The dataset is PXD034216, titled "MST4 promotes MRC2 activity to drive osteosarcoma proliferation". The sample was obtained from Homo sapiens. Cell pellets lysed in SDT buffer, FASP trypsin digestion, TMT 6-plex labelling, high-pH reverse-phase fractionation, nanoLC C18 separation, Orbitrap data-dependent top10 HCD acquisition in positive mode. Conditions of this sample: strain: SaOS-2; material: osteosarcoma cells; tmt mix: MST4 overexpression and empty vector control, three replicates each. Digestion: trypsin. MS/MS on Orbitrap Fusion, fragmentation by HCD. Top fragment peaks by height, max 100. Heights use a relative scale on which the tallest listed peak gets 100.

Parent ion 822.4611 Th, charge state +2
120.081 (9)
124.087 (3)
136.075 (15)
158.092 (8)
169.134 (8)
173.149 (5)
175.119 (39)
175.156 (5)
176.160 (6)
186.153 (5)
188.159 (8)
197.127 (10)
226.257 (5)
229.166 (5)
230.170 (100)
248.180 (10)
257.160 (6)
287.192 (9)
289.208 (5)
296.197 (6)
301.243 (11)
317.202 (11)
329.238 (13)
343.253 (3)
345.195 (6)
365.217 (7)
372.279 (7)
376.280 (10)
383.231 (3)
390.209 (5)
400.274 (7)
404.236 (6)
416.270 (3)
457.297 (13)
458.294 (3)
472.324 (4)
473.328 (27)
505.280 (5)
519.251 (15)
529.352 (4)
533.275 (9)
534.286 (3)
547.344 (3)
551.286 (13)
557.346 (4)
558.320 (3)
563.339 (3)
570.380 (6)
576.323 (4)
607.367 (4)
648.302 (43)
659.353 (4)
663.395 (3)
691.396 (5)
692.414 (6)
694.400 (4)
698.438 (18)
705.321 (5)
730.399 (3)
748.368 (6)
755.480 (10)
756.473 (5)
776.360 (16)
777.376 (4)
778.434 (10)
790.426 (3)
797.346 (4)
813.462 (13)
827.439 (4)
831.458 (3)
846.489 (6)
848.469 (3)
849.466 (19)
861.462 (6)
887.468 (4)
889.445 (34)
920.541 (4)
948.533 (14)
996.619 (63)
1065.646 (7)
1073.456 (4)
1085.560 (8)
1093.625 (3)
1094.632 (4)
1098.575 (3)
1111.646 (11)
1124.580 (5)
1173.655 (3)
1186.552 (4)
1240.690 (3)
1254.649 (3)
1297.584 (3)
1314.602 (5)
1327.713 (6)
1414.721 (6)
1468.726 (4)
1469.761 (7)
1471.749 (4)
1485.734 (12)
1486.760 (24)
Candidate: (+229.16)-SSEN(+0.98)GALPVVSVVR (very strong, 99%)
Theoretical neutral mass: 1642.9093 Da | Bonds covered: 9 of 13 | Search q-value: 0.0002 | Neutral mass: 1642.908 Da | Order not fixed by the main ion series: P8-V9, V10-V13
Peak annotations: 230.170 = whole tag | 996.619 = y(10) | 648.302 = b(4) | 175.119 = y(1) | 889.445 = b(7) | 776.360 = b(6) | 813.462 = prec-H2O²⁺ | 1111.646 = y(11) | 317.202 = b(1) | 755.480 = y(7) | 533.275 = b(3) | 1085.560 = b(9) | 158.092 = y(1)-NH3 | 257.160 = y(2)-NH3 | 1327.713 = y(13) | 296.197 = internal-PVV | 748.368 = a(6) | 404.236 = b(2) | 505.280 = a(3) | 705.321 = b(5) | 289.208 = a(1) | 1240.690 = y(12) | 383.231 = internal-PVVS | 1254.649 = b(11)-NH3 | 1093.625 = y(11)-H2O